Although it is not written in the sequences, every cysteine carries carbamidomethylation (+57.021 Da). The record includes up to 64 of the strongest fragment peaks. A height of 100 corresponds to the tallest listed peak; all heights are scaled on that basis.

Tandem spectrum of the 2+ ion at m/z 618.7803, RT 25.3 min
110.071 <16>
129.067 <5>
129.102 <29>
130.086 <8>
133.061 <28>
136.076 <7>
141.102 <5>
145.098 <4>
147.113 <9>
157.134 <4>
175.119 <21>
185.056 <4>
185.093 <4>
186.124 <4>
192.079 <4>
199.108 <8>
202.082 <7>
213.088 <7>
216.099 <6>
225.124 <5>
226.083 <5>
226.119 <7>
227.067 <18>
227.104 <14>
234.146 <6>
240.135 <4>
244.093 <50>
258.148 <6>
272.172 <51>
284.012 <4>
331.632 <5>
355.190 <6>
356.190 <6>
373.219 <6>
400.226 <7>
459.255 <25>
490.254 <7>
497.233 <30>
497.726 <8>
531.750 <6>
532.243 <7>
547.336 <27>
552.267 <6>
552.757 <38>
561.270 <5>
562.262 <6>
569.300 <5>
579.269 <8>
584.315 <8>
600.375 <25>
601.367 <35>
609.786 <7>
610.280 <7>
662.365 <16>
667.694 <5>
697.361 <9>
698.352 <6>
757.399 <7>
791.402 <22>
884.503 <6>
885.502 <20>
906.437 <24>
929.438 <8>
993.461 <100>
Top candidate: DQSDEDFKPR [99%]
Mass error: +3.4 ppm | Intensity explained: 49% | Bonds covered: 8 of 9 | Protein's organism: Homo sapiens | Measured neutral mass: 1235.546 Da
Peak assignments: 175.119 y1 +R | 272.172 y2 +P | 547.336 y4 +FK | 662.365 y5 +D | 791.402 y6 +E | 906.437 y7 +D | 993.461 y8 +S | 497.233 y8^2 | 561.270 y9^2 +Q | 244.093 b2 +DQ | 552.267 y9-H2O^2 | 552.757 y9-NH3^2 | 226.083 b2-H2O | 227.067 b2-NH3 | 216.099 a2

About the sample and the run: Sample: Homo sapiens. Which fragmentation method? HCD.